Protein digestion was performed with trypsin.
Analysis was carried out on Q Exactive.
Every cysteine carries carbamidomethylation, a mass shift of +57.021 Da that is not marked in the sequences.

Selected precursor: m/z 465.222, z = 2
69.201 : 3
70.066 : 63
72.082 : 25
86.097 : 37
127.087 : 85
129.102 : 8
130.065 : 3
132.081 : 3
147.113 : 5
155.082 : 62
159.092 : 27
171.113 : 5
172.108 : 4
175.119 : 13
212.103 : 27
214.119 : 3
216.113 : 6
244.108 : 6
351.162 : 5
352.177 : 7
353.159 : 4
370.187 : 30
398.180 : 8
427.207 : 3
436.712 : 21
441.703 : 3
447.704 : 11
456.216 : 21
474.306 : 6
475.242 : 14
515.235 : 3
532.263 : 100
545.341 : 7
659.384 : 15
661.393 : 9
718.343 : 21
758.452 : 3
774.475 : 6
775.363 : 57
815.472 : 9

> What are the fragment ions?
175.119 y1 +R; 475.242 y4 +GGW; 532.263 y5 +G; 718.343 y6 +W; 775.363 y7 +G; 436.712 y8(2+) +P; 155.082 b2 +GP; 212.103 b3 +G; 398.180 b4 +W; 515.235 y5-17; 351.162 y6-17(2+); 127.087 a2; 370.187 a4; 456.216 parent-18(2+); 216.113 internal-GW-28; 244.108 internal-GW; 70.066 imm P; 159.092 imm W

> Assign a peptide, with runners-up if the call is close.
GPGWGGGWR (0.99)

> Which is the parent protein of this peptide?
Uncharacterized protein (EHO51_04060, A0A3G8M2S8, Methylocystis rosea), residues 107 to 115; it is shared, with other genes numbering 1.

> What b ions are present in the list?
b2, b3 and b4.